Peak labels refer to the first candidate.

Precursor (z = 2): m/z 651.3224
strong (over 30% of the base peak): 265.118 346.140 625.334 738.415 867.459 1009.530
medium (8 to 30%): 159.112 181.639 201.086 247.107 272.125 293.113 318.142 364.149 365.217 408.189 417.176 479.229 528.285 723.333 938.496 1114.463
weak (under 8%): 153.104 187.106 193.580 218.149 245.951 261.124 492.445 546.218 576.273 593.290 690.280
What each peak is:
218.149  y2
365.217  y3
528.285  y4
625.334  y5
738.415  y6
867.459  y7
938.496  y8
1009.530  y9
293.113  b2
364.149  b3
346.140  b3-H2O
417.176  b4-H2O
546.218  b5-H2O
265.118  a2
201.086  internal-AE
261.124  internal-PY
272.125  internal-AAE
408.189  internal-PYF
479.229  internal-PYFA
What it could be:
1) EYAAEIPYFAK (0.99)
Calculated monoisotopic mass: 1300.6340 Da | Intensity explained: 77% | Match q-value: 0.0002 | Protein: Phosphoglucomutase 2 (PGM2, P37012) | Protein positions: 317-327 | Organism: Saccharomyces cerevisiae | Observed mass: 1300.630 Da | Peptide ends: one end was not made by the enzyme

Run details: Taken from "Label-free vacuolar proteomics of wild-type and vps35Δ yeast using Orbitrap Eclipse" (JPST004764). This sample is of Saccharomyces cerevisiae origin. Conditions of this sample: strain: BY4741; material: isolated vacuoles; genotype: wild type; time: stationary phase. Proteins were cut into peptides with trypsin. Instrument and fragmentation method: Orbitrap Eclipse, HCD.